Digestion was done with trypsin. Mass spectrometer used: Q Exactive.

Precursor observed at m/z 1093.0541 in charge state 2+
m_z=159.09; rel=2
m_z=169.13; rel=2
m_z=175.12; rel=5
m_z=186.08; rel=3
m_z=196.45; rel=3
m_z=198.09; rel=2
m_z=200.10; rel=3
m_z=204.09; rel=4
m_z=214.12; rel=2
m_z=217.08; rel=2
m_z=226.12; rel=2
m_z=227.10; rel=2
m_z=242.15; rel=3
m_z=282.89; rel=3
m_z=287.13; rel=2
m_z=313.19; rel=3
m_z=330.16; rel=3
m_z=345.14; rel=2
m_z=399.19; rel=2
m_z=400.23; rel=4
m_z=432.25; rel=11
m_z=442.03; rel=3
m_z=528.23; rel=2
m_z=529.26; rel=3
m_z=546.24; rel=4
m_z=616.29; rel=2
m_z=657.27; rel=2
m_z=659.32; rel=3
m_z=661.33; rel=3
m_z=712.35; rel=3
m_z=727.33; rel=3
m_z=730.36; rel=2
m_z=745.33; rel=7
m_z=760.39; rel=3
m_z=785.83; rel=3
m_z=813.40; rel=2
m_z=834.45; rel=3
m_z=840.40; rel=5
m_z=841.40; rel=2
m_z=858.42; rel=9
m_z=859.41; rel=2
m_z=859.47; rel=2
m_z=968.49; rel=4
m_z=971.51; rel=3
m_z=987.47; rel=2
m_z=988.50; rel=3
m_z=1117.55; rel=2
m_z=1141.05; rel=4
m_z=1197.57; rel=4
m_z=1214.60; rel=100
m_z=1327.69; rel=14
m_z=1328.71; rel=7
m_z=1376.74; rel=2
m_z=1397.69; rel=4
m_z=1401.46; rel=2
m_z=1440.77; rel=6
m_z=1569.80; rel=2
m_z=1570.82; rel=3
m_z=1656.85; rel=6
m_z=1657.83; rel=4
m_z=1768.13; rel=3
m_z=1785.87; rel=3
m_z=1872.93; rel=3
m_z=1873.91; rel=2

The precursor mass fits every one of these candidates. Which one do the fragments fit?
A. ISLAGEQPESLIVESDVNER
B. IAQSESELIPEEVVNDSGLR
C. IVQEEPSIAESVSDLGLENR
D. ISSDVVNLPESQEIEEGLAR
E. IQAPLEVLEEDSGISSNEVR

Choice B (IAQSESELIPEEVVNDSGLR).

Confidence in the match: high, 99%
What each peak is: 175.12 is y1, 432.25 is y4, 661.33 is y6, 760.39 is y7, 859.47 is y8, 988.50 is y9, 1117.55 is y10, 1214.60 is y11, 1327.69 is y12, 1440.77 is y13, 1569.80 is y14, 1656.85 is y15, 1785.87 is y16, 1872.93 is y17, 313.19 is b3, 529.26 is b5, 616.29 is b6, 745.33 is b7, 858.42 is b8, 971.51 is b9, 1197.57 is y11-NH3, 727.33 is b7-H2O, 840.40 is b8-H2O, 841.40 is b8-NH3, 200.10 is int. AQ, 214.12 is int. VN, 217.08 is int. SE, 227.10 is int. PE, 287.13 is int. AQS, 330.16 is int. SEL, 345.14 is int. QSE